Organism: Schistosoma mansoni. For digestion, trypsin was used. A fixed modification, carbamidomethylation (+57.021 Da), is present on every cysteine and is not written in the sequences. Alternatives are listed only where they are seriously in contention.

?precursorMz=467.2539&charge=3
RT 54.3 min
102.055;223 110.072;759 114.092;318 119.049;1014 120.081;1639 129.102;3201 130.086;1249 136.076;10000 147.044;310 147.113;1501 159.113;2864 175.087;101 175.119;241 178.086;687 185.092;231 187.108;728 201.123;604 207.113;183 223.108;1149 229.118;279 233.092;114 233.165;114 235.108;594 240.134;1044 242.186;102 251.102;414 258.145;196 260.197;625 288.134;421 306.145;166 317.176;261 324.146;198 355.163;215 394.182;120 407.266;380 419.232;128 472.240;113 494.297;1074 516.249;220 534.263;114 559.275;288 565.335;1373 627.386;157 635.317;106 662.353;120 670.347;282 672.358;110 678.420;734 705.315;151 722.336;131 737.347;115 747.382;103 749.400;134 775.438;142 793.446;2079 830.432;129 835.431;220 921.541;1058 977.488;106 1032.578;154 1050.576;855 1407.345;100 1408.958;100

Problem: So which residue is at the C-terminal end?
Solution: K = lysine.

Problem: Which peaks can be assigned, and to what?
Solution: 147.113: y1 +K, 260.197: y2 +I, 407.266: y3 +F, 494.297: y4 +S, 565.335: y5 +A, 678.420: y6 +I, 793.446: y7 +D, 921.541: y8 +K, 1050.576: y9 +E, 251.102: b2 +YS, 722.336: b6, 129.102: y1-18, 130.086: y1-17, 242.186: y2-18, 775.438: y7-18, 1032.578: y9-18, 233.092: b2-18, 705.315: b6-17, 223.108: a2, 159.113: int. SV-28, 187.108: int. SV, 201.123: int. VE-28, 207.113: int. SF-28, 229.118: int. VE, 235.108: int. SF, 240.134: int. EK-18, 258.145: int. EK, 288.134: int. ASF-18, 306.145: int. ASF, 419.232: int. IASF, 472.240: int. VEKD, 102.055: E immonium, 120.081: F immonium, 136.076: Y immonium

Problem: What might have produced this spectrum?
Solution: {"YSVEKDIASFIK": 0.99}

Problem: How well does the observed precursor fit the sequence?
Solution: Referenced to the computed m/z of 467.2538, the error is +0.3 ppm.

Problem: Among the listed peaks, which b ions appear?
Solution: b2 and b6.

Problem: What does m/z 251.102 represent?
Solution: You are looking at b2 at m/z 251.102, which corresponds to the first 2 residues (YS), charge 1+.